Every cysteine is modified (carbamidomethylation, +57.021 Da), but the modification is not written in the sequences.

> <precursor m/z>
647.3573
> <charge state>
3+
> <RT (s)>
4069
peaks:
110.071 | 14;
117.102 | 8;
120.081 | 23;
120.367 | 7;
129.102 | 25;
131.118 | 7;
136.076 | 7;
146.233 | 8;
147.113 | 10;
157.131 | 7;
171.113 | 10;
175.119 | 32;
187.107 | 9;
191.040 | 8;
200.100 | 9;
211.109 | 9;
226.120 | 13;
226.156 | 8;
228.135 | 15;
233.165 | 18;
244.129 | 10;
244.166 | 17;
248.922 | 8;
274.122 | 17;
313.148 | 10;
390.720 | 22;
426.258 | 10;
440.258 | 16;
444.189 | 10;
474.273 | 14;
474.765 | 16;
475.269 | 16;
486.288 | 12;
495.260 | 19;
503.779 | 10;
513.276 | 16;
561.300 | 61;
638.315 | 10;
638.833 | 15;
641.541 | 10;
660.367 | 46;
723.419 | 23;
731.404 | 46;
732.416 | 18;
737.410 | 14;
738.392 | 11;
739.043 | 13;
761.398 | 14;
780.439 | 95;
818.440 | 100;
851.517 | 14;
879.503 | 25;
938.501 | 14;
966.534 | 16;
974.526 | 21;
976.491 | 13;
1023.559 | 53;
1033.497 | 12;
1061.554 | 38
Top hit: RPTASPLGVSGVSAVSALDR
Est. probability: 99%
Monoisotopic mass: 1939.0487 Da | Precursor error: +0.7 ppm | Explained intensity: 63% | Cleavages seen: 12 of 19 | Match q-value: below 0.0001 | Protein: General transcription factor IIIC polypeptide 3 GTF3C3 (GTF3C3, S8GBY0) | Residues: 1025-1044 | Organism: Toxoplasma gondii | Order not shown by the fragments: R1-S5, P6-L7, A17-D19
Fragment assignments: y8 818.440; b8 780.439; y5 561.300; b11 1023.559; y6 660.367; y7 731.404; y11 1061.554; y1 175.119; b9 879.503; b7 723.419; b8²⁺ 390.720; y10 974.526; b5-H2O 495.260; b9²⁺ 440.258; b5 513.276; b10-H2O²⁺ 13C 475.269; b10-H2O²⁺ 474.765; b10 966.534; y4 474.273; GVS-H2O internal 226.120; LG internal 171.113; b11-NH3²⁺ 503.779; GVS internal 244.129; VS internal 187.107

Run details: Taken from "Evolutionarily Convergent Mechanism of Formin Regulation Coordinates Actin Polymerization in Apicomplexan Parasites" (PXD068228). Species sampled: Toxoplasma gondii ME49. Sample conditions: strain: ME49; extract: in-gel tryptic digest. The proteins were cleaved with trypsin. Acquisition was done on Orbitrap Eclipse.